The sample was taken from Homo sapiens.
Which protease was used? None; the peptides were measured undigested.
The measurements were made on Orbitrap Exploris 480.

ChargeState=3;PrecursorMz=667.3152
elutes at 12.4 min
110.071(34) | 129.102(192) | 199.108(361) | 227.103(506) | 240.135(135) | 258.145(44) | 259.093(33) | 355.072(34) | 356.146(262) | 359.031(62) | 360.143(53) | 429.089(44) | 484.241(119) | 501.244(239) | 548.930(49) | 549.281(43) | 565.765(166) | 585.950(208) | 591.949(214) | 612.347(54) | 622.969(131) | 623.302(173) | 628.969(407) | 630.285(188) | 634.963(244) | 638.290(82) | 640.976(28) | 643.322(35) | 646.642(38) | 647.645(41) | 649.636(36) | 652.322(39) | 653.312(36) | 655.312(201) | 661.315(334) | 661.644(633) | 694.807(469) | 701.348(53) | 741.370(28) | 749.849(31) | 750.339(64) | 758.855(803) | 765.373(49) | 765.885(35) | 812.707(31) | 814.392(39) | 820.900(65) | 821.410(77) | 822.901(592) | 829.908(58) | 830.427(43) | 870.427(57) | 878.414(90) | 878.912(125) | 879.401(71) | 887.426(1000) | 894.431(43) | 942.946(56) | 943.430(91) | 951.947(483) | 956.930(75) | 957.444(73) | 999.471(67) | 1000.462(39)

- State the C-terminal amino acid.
  That is aspartate (D).

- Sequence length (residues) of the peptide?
  The peptide is 17 residues long.

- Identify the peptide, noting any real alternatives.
  PEEKKEEEGSANRRPED
Chance of being right: 0.99

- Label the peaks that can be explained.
  199.108	a2
227.103	b2
240.135	int(EK-H2O)
258.145	int(EK)
259.093	int(EE)
356.146	b3
360.143	y3
484.241	b4
501.244	y9^2
565.765	y10^2
591.949	y15^3
630.285	y11^2
634.963	y16^3
655.312	y5-NH3
661.315	p-H2O^3
661.644	p-NH3^3
694.807	y12^2
741.370	b6
749.849	y13-H2O^2
750.339	y13-NH3^2
758.855	y13^2
814.392	y14-NH3^2
820.900	b14^2
822.901	y14^2
870.427	b7
878.414	y15-H2O^2
878.912	y15-NH3^2
887.426	y15^2
942.946	y16-H2O^2
943.430	y16-NH3^2
951.947	y16^2
999.471	b8